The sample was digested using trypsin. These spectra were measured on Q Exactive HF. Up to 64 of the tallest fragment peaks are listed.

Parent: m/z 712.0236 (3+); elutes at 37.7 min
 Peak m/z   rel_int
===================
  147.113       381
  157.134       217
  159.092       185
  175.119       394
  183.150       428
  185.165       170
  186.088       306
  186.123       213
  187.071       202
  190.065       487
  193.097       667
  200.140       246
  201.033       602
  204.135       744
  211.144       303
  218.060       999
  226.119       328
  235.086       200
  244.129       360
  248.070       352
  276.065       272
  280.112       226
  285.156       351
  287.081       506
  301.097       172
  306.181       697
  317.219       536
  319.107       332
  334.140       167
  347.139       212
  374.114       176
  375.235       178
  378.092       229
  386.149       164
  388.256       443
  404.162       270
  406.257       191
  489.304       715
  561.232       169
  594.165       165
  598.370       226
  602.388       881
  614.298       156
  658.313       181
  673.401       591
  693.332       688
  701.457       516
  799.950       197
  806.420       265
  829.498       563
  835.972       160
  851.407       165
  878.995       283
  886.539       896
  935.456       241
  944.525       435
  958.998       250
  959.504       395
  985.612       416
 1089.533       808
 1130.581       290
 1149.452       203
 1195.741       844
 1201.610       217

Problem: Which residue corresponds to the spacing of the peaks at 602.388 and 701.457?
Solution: Taking the difference yields 99.069, in agreement with valine (V), residue mass 99.068.

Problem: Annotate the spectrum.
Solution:
y1 +K: 147.113
y2 +G: 204.135
y3 +L: 317.219
y4 +A: 388.256
y5 +T: 489.304
y6 +I: 602.388
y7 +V: 701.457
y9 +GQ: 886.539
y10 +V: 985.612
y12 +PI: 1195.741
y12++: 598.370
y15++ +C(+57.02)DK: 799.950
y18++ +C(+57.02)SA: 958.998
b2 +GC(+57.02): 218.060
b3 +C(+57.02): 378.092
b10: 1149.452
y2-H2O: 186.123
y8-H2O++: 406.257
a2: 190.065
int. PI-CO: 183.150
int. GQ: 186.088
int. PI: 211.144
int. DK: 244.129
int. C(+57.02)S: 248.070
int. C(+57.02)D: 276.065
int. VGQ: 285.156
int. C(+57.02)SA-H2O: 301.097
int. C(+57.02)SA: 319.107
int. C(+57.02)DK: 404.162
y18++ isotope: 959.504

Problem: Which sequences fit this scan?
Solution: GC(+57.02)C(+57.02)SAC(+57.02)DKPIVGQVITALGK
Match confidence: near certain